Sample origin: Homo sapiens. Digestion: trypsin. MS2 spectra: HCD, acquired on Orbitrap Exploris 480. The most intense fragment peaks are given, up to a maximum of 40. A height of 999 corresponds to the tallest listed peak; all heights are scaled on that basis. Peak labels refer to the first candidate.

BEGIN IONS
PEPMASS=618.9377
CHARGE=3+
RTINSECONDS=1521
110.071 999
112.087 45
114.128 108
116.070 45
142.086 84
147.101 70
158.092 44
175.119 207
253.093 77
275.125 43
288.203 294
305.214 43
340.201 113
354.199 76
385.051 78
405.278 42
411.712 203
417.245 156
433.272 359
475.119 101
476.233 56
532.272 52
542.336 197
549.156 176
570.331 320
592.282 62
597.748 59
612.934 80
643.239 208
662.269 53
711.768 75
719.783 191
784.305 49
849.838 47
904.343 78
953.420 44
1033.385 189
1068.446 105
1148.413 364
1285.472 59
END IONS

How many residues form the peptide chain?
Residue count: 11.

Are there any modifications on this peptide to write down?
Yes, the peptide bears a TMTpro tag on the N-terminus and phosphorylation on Y6.

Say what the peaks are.
y1 +R = 175.12, y2 +I = 288.20, y3 +E = 417.25, y4 +D = 532.27, y6 +Y[+79.9663]E = 904.34, y7 +E = 1033.39, y8 +D = 1148.41, y9 +H = 1285.47, y9^2 = 643.24, y10^2 +H = 711.77, b1 +[+304.2071]-Q = 433.27, b2 +H = 570.33, b3^2 +H = 354.20, b4^2 +D = 411.71, b5^2 +E = 476.23, b6^2 +Y[+79.9663] = 597.75, b7^2 +E = 662.27, b8^2 +D = 719.78, b9^2 +E = 784.31, y1-NH3 = 158.09, a1 = 405.28, a2 = 542.34, parent-H2O^3 = 612.93, internal HD = 253.09, internal HH = 275.13, Imm-H = 110.07, Imm-R-NH3 = 112.09, whole tag = 305.21

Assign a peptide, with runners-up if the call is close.
[+304.2071]-QHHDEY[+79.9663]EDEIR 0.99

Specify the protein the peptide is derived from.
Carboxypeptidase D (CPD, O75976), residues 1339 to 1349.